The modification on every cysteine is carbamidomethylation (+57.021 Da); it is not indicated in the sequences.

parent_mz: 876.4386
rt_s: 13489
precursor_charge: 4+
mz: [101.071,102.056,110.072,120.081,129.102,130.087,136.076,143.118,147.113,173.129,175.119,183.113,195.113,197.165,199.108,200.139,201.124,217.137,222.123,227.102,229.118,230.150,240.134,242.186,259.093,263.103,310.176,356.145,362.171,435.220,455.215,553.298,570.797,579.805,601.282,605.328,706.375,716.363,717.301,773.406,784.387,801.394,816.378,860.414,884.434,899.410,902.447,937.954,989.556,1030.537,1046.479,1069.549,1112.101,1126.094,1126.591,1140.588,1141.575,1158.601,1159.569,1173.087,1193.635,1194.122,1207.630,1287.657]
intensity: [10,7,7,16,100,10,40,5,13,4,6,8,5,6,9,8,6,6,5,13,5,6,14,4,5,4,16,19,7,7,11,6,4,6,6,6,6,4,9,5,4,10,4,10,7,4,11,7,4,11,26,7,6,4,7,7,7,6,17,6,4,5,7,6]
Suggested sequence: KLDEDSLTKQPEEVFDVLEKLGEGSYGSVYK
Certainty: high, 99%
Modified residues: none
Elemental formula: C156H244N36O55
Calculated mass: 3501.7403 Da
Cleavages seen: 15 of 30
Neutral mass: 3501.725 Da
Order taken from the database: K1-L2, D3-D5, S6-L7, P11-D16, V17-E19, G22-E23, G24-S25, G27-V29
Fragment assignments:
y1	147.11
y2	310.18
y5	553.30
y6	716.36
y8	860.41
y10	1046.48
y11	1159.57
y12	1287.66
y21++	1173.09
b2	242.19
b5	601.28
b7	801.39
b8	902.45
b9	1030.54
b10	1158.60
b10++	579.81
b16++	937.95
y1-H2O	129.10
y1-NH3	130.09
b8-H2O	884.43
b10-H2O	1140.59
b10-NH3	1141.58
b10-H2O++	570.80
a7	773.41
internal SL-CO	173.13
internal SL-H2O	183.11
internal PE-CO	199.11
internal SL	201.12
internal PE	227.10
internal LD	229.12
internal TK	230.15
internal EE	259.09
internal FD	263.10
internal PEE	356.15
internal VFD	362.17
internal PEEV	455.22
immonium Q	101.07
immonium E	102.06
immonium F	120.08
immonium Y	136.08

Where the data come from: Sample origin: Homo sapiens. Recorded for this sample: material: peripheral blood mononuclear cells; treatment: inflammatory stimulation; extract: cytoplasmic protein fraction; method: Q Exactive, shotgun LC-MS/MS. Digestion enzyme: trypsin. Precursors were fragmented using HCD.